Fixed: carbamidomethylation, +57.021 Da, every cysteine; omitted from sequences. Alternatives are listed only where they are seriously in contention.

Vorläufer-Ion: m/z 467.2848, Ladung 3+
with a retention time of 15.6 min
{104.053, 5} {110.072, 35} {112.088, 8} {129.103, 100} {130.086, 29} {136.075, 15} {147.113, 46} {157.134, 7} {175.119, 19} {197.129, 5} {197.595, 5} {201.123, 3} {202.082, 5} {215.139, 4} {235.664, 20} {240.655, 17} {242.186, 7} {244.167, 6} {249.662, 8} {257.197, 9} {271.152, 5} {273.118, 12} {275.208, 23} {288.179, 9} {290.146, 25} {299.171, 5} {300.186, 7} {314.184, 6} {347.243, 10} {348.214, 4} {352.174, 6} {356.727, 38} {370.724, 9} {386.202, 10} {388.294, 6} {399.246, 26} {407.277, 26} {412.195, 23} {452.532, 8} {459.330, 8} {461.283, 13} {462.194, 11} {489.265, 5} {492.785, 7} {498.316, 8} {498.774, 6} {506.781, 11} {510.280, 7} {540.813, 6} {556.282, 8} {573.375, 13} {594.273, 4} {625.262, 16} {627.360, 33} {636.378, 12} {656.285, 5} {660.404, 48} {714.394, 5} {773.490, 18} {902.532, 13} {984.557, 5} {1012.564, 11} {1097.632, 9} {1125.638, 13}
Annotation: 147.113 [y1], 275.208 [y2], 388.294 [y3], 459.330 [y4], 573.375 [y5], 660.404 [y6], 773.490 [y7], 902.532 [y8], 271.152 [b2], 399.246 [b3], 498.316 [b4], 249.662 [b4 2+], 627.360 [b5], 314.184 [b5 2+], 370.724 [b6 2+], 1012.564 [b9], 506.781 [b9 2+], 1125.638 [b10], 129.103 [y1-H2O], 130.086 [y1-NH3], 257.197 [y2-H2O], 492.785 [y9-NH3 2+], 240.655 [b4-H2O 2+], 984.557 [a9], 461.283 [parent-H2O 3+], 201.123 [int. IS], 202.082 [int. SN], 242.186 [int. IK], 273.118 [int. SNA], 299.171 [int. NAI], 386.202 [int. ISNA], 112.088 [imm(R-NH3)]
Best hit: RNKVEISNAIKK [almost certain]
Chemical formula: C60H110N20O18
Calculated mass: 1398.8307 Da
Precursor error: +1.3 ppm
Backbone bonds with an ion: 10 of 11
Neutral mass: 1398.833 Da
Stretches of unproven order: R1-N2

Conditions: The biological material was derived from Homo sapiens. Sample conditions: strain: U2OS; treatment: hydroxyurea; time: 2 h; extract: His10-SUMO-2 conjugate purification (denaturing). Digestion of the proteins employed trypsin. The fragmentation method was HCD.